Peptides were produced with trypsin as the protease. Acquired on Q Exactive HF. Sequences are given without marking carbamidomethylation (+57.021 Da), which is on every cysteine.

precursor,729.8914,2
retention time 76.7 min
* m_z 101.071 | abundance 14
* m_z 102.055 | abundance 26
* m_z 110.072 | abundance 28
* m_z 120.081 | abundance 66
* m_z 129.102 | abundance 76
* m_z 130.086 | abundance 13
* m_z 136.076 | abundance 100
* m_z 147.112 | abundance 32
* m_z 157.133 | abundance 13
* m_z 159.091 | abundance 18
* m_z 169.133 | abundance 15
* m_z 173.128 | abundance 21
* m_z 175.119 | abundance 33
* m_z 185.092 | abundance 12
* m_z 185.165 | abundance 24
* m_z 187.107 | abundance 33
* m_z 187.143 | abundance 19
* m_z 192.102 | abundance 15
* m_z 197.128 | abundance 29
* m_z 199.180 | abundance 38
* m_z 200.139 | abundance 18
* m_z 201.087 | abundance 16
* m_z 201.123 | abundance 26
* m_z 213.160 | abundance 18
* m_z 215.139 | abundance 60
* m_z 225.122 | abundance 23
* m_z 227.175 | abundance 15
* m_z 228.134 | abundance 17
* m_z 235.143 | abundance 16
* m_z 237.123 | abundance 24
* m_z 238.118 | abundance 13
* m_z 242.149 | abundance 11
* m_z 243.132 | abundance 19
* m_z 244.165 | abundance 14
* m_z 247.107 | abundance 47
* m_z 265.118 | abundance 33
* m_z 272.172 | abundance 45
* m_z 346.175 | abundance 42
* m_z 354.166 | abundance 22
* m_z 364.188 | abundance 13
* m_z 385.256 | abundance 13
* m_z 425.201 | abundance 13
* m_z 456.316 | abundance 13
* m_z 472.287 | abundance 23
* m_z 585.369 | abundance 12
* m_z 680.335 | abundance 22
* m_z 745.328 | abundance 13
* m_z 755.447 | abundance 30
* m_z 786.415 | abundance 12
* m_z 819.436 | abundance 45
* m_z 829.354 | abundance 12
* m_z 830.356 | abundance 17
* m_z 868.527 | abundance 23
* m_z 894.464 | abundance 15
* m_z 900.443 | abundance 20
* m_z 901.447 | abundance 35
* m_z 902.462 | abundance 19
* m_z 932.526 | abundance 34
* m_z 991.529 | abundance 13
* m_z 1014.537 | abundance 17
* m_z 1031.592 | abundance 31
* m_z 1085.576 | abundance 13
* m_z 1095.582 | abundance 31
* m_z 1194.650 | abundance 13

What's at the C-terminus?
Arginine, symbol R.

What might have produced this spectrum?
YTVYLSM(ox)ISLPR
Match probability: 0.90
Close rivals: none found

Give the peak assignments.
136.076 = immonium Y; 175.119 = y1; 237.123 = a2; 247.107 = b2-H2O; 265.118 = b2; 272.172 = y2; 346.175 = b3-H2O; 364.188 = b3; 385.256 = y3; 472.287 = y4; 585.369 = y5; 819.436 = y7; 868.527 = y8-CH4SO; 932.526 = y8; 1031.592 = y9-CH4SO; 1095.582 = y9; 1194.650 = y10

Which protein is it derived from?
26S proteasome non-ATPase regulatory subunit 6 (100123673, A0A7M7LK01), residues 222 to 233.